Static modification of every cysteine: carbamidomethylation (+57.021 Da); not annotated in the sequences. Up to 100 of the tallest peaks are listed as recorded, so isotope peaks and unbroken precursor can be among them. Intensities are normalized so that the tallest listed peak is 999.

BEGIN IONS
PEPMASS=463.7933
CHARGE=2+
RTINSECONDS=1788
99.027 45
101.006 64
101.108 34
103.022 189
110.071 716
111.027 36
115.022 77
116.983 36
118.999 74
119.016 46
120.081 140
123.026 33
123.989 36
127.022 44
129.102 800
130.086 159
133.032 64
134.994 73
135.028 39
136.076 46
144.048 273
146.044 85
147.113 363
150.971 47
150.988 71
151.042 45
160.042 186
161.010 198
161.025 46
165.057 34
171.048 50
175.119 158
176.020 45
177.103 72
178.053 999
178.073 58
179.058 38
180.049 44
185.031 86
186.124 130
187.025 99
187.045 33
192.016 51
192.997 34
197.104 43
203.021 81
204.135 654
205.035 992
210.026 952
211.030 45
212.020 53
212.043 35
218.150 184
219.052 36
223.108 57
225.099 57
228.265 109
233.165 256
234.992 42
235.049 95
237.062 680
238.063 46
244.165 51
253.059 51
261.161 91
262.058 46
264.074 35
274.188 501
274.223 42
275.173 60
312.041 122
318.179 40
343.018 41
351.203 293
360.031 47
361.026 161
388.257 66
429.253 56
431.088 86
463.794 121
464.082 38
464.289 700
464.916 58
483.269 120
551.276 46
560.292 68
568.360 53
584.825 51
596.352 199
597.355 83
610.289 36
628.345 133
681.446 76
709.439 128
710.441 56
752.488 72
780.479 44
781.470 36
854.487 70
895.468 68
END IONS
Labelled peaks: imm(K) 101.11 | y1-H2O 129.10 | y1-NH3 130.09 | y1 147.11 | b2-NH3 197.10 | y2 218.15 | prec^2 463.79 | b5 483.27 | a6 568.36 | b6 596.35 | b6+i 597.36 | a7 681.45 | b7 709.44 | b7+i 710.44 | b8 780.48
Sequence: GRPTAILAK, probability 0.90
Modifications: none
Share of listed intensity explained: 17%
Cleavages seen: 4 of 8
Order not fixed by the main ion series: G1-A5

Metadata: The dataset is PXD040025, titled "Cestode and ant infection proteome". Sampled organism(s): Temnothorax nylanderi. Protein digestion was performed with trypsin. The fragmentation method was HCD, and the measurements were made on Q Exactive HF.